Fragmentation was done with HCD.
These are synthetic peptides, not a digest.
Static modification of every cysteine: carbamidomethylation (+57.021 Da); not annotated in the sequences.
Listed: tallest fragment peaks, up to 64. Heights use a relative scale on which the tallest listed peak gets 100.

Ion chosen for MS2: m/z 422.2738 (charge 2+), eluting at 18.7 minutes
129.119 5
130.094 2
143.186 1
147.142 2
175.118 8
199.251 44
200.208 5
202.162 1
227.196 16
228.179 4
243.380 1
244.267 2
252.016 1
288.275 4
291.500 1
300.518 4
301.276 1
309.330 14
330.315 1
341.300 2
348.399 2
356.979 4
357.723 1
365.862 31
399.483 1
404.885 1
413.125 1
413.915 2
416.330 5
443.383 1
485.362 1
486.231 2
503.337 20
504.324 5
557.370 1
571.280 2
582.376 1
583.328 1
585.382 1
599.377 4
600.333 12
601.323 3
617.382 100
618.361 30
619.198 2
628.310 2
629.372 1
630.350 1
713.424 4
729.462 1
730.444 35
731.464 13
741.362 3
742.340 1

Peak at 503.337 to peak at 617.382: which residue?
The observed gap, 114.045, agrees with the residue mass of asparagine (N), 114.043.

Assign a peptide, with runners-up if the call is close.
ILNSKLR
Est. probability: 0.85
Also possible: anything else (0.15)

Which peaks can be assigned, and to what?
175.12 is y1; 503.34 is y4; 617.38 is y5; 730.44 is y6; 713.42 is y6-NH3

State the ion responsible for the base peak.
Ion: y5. m/z: 617.382. Corresponds to the last 5 residues (NSKLR), charge 1+.

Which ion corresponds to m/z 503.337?
m/z 503.337 is labelled y4, which refers to the last 4 residues (SKLR), charge 1+.

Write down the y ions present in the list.
y1, y4, y5 and y6.

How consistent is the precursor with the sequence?
With a calculated m/z of 422.2742, the error comes to -0.9 ppm.